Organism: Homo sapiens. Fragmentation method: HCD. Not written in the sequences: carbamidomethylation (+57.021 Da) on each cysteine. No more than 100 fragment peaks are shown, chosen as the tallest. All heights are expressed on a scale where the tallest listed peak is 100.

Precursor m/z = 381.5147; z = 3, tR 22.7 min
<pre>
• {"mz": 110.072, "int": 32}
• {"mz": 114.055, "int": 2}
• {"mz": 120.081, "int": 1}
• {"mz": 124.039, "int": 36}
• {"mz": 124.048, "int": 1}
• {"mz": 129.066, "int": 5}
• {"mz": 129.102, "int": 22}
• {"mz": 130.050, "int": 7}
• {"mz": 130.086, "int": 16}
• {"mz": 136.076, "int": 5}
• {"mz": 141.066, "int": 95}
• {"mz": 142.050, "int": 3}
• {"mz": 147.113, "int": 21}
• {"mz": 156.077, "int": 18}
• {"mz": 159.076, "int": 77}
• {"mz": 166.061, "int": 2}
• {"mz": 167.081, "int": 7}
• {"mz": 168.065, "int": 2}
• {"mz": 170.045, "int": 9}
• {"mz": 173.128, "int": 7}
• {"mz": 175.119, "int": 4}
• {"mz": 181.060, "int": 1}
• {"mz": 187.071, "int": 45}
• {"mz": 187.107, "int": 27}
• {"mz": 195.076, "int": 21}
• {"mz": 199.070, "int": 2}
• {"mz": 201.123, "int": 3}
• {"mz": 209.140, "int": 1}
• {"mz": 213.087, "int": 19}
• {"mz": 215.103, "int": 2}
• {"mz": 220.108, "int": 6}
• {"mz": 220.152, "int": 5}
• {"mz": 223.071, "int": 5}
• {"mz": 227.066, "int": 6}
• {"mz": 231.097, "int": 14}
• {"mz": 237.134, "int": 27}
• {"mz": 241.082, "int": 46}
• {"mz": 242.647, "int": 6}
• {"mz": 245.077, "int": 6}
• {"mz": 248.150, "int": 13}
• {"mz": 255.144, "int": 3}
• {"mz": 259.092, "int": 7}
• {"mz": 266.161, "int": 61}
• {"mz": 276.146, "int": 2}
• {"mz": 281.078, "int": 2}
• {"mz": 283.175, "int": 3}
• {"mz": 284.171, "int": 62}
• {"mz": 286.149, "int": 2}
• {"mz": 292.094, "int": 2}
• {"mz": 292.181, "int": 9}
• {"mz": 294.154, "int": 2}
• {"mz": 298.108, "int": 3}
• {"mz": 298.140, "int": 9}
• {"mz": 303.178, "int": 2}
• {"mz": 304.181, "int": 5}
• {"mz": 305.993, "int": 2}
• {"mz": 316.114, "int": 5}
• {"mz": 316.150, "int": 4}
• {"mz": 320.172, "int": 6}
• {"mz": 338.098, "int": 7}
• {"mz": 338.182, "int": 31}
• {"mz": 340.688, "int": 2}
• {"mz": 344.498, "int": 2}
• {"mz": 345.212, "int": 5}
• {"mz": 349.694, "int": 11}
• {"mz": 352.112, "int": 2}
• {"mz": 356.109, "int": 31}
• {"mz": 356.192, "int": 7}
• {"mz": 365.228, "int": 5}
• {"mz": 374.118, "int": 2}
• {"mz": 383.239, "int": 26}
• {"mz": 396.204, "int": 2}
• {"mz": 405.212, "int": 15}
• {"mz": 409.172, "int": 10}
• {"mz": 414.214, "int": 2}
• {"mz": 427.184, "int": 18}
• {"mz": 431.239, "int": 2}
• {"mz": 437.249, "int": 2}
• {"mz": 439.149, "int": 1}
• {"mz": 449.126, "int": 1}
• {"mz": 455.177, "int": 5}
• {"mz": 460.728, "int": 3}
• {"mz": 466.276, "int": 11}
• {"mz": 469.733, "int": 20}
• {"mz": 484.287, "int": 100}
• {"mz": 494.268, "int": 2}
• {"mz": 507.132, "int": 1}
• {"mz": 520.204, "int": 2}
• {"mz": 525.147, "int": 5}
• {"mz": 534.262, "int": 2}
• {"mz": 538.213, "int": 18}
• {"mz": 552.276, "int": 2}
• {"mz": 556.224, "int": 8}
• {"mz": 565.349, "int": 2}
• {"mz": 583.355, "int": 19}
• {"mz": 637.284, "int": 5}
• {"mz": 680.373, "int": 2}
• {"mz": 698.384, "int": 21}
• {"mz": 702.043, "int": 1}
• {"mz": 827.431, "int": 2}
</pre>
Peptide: GEEEDVTVHK, confident
Chemical formula: C47H75N13O20
Mass error: -2.5 ppm
Cleavages seen: 8 of 9
Protein's organism: Homo sapiens
Interpreted peaks: [(110.072, "H immonium"), (129.102, "y1-H2O"), (130.086, "y1-NH3"), (147.113, "y1"), (159.076, "a2"), (173.128, "internal VT-CO"), (187.071, "b2"), (187.107, "internal DV-CO"), (201.123, "internal VT"), (209.140, "internal VH-CO"), (215.103, "internal DV"), (227.066, "internal ED-H2O"), (231.097, "internal EE-CO"), (237.134, "internal VH"), (241.082, "internal EE-H2O"), (242.647, "y4²⁺"), (245.077, "internal ED"), (259.092, "internal EE"), (266.161, "y2-H2O"), (283.175, "y5-H2O²⁺"), (284.171, "y2"), (292.181, "y5²⁺"), (298.140, "internal DVT-H2O"), (316.114, "b3"), (316.150, "internal DVT"), (320.172, "internal TVH-H2O"), (338.182, "internal TVH"), (340.688, "y6-H2O²⁺"), (349.694, "y6²⁺"), (356.109, "internal EED-H2O"), (365.228, "y3-H2O"), (374.118, "internal EED"), (383.239, "y3"), (405.212, "y7-H2O²⁺"), (414.214, "y7²⁺"), (437.249, "internal VTVH"), (466.276, "y4-H2O"), (469.733, "y8-H2O²⁺"), (484.287, "y4"), (565.349, "y5-H2O"), (583.355, "y5"), (680.373, "y6-H2O"), (698.384, "y6"), (827.431, "y7")]